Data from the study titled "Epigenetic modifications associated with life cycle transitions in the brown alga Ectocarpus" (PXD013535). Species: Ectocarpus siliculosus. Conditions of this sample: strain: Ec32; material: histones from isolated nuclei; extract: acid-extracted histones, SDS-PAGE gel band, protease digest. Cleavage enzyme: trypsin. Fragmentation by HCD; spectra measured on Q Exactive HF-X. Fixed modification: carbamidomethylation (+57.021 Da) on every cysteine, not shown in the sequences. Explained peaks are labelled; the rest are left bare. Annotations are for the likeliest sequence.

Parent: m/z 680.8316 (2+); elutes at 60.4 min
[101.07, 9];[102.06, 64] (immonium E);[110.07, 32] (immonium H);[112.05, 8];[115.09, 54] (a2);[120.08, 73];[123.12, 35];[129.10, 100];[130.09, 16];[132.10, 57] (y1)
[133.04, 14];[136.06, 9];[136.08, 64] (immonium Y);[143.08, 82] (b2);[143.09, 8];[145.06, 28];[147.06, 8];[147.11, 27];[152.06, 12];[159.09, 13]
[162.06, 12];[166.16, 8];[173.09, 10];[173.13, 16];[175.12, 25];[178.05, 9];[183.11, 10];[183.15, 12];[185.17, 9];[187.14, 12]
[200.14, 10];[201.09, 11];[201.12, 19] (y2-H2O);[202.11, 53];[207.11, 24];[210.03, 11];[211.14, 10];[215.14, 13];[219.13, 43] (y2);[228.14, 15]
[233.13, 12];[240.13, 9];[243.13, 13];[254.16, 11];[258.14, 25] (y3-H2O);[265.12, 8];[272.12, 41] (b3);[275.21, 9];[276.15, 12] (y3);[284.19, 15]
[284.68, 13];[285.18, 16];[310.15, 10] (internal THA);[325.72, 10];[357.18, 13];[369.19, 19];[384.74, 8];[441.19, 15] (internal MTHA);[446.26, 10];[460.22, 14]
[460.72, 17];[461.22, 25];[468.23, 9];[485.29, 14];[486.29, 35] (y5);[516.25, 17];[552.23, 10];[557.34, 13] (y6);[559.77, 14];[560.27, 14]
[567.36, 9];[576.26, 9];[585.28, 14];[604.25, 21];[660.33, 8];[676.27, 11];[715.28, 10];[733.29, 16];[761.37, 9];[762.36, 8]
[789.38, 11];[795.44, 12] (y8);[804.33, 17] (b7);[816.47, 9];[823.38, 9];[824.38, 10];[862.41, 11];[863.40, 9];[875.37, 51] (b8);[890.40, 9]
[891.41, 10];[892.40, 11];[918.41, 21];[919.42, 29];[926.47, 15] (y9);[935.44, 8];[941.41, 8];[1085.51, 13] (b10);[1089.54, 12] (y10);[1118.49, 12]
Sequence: AAEYMTHAPLGSL, 99%
Modifications: none | Chemical formula: C60H93N15O19S | Calculated monoisotopic mass: 1359.6493 Da | Matched intensity: 36% | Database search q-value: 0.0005 | Precursor neutral mass: 1359.649 Da | Order taken from the database: T6-H7, P9-L10